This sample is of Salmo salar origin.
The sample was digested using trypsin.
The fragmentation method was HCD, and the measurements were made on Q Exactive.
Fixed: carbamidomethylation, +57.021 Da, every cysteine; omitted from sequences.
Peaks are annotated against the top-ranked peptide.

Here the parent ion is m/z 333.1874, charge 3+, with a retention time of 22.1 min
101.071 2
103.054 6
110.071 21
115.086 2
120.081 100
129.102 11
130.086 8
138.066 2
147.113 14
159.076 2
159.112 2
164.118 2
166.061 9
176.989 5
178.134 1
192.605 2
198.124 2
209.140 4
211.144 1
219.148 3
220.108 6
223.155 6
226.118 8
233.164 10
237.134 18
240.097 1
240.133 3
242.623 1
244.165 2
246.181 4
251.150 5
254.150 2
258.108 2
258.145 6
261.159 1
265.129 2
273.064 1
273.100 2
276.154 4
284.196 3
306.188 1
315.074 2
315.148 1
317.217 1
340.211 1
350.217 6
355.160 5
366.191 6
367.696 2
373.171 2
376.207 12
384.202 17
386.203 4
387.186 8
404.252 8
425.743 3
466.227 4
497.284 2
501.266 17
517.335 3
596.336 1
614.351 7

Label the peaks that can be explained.
Q immonium at 101.071 | H immonium at 110.071 | F immonium at 120.081 | y1-H2O at 129.102 | y1-NH3 at 130.086 | y1 at 147.113 | b3²⁺ at 192.605 | int PQ-CO at 198.124 | int VH-CO at 209.140 | int LP at 211.144 | a2 at 219.148 | int HL-CO at 223.155 | int PQ at 226.118 | int VH at 237.134 | int QE-H2O at 240.097 | y4-NH3²⁺ at 242.623 | int HL at 251.150 | int QE at 258.108 | y2-H2O at 258.145 | y2 at 276.154 | int VHL at 350.217 | int PQE at 355.160 | b3-H2O at 366.191 | y6-NH3²⁺ at 367.696 | y6²⁺ at 376.207 | b3 at 384.202 | y3-H2O at 386.203 | y3-NH3 at 387.186 | y7²⁺ at 425.743 | b4 at 497.284 | y4 at 501.266 | y5-H2O at 596.336 | y5 at 614.351

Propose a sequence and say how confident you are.
FVHLPQEK
Confidence: near certain, 99%